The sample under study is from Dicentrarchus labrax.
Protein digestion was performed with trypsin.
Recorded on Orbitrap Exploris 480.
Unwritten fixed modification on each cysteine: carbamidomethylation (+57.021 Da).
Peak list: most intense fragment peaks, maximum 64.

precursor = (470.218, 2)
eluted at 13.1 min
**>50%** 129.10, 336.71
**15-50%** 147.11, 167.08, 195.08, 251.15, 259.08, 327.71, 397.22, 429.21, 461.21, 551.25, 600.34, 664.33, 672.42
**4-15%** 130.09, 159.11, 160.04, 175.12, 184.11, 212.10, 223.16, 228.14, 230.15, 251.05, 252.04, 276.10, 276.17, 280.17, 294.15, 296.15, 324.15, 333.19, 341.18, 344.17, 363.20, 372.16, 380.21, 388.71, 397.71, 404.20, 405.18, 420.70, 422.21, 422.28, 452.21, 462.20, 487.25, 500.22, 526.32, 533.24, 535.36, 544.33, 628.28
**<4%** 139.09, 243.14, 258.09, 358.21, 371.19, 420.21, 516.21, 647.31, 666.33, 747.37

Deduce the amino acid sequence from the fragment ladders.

Taking the precursor at m/z 470.218 with its charge of 2+, we get a neutral mass of 938.421 Da.

y-ion ladder, read starting at the C-terminus, from H2O plus a proton (19.018):
y1 147.11: +128.09 = K
y2 294.15: +147.04 = M(+15.99)
y3 422.21: +128.06 = Q
y4 551.25: +129.04 = E
y5 664.33: +113.08 = L/I
Taking the last y ion from MH+ leaves 275.10 = perhaps M(+15.99) + Q (order unknown)

What the steps support is (275.10 Da)LEQM(ox)K; they leave the rest open. Read L as L or I.

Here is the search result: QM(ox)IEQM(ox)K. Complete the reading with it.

The gap of 275.10 is QM(ox), calculated 275.094.
Total: 938.420 Da calculated, 938.421 Da from the precursor.

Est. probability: 99%
Peak assignments:
y1-H2O 129.10
y1-NH3 130.09
y1 147.11
b2-CH4SO 212.10
y2-CH4SO 230.15
b2-H2O 258.09
b2-NH3 259.08
b2 276.10
y2 294.15
y3-CH4SO 358.21
b3-NH3 372.16
y3-H2O 404.20
y3-NH3 405.18
y3 422.21
parent-H2O²⁺ 461.21
y4-CH4SO 487.25
b4-H2O 500.22
y4-H2O 533.24
y4 551.25
y5-CH4SO 600.34
b5-H2O 628.28
y5-NH3 647.31
y5 664.33
y6-CH4SO 747.37